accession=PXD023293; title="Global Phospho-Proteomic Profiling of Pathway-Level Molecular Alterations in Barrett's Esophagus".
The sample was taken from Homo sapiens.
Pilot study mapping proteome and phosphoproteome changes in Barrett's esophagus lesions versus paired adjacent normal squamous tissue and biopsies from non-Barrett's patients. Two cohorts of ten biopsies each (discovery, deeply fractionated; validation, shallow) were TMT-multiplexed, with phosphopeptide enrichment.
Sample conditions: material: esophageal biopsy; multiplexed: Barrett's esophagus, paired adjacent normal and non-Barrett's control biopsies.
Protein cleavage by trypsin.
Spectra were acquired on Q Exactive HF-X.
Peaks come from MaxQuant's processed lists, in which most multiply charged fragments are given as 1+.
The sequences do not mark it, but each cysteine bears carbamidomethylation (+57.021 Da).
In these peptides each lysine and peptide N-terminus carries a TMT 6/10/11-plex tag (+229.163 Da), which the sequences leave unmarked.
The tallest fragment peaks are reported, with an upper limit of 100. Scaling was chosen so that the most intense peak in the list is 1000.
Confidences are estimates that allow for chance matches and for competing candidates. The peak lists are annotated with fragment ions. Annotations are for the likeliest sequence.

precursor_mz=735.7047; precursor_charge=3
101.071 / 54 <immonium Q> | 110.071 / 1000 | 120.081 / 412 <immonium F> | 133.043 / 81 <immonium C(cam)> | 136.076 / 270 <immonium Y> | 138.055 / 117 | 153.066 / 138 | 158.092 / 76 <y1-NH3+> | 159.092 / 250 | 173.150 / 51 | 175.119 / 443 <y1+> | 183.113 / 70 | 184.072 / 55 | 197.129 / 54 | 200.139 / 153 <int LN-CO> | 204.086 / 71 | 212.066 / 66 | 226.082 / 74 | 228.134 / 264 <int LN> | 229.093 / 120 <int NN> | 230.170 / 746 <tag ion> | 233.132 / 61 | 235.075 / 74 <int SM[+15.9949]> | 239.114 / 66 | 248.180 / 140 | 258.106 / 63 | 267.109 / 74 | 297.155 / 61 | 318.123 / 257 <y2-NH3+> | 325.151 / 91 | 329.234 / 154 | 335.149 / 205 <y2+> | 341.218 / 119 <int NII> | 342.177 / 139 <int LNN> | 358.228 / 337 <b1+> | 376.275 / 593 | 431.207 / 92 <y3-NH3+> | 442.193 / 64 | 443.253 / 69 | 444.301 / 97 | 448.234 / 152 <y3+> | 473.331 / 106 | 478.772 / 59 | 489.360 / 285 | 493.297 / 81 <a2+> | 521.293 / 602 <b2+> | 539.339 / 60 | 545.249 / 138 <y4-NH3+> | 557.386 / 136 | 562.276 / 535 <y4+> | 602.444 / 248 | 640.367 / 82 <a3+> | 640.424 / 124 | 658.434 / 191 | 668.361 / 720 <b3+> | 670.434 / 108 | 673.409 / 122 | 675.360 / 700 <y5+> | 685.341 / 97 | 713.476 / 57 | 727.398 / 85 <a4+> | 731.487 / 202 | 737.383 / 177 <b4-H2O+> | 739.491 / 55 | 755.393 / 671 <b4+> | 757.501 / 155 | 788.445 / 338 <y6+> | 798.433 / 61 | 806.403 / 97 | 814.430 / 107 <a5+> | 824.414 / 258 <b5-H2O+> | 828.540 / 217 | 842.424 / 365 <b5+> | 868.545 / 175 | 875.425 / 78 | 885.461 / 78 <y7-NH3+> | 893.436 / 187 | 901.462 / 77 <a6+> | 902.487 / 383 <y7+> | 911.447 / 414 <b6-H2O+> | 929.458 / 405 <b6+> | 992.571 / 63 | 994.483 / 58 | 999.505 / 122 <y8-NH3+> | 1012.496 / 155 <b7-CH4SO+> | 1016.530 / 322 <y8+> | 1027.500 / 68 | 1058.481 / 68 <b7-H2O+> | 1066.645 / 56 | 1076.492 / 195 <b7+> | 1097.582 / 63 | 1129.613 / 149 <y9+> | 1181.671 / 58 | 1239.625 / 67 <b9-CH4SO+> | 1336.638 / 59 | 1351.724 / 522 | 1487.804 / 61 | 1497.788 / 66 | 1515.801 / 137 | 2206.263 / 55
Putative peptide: QYFSSSM[+15.9949]LNNIINLCR
Probability: 0.99
Molecular formula: C92[13C]4H154N25[15N]O29S2; Cleavages seen: 15 of 15; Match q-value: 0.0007; Source protein: Plakophilin-1 (PKP1, Q13835); Position in protein: 678-693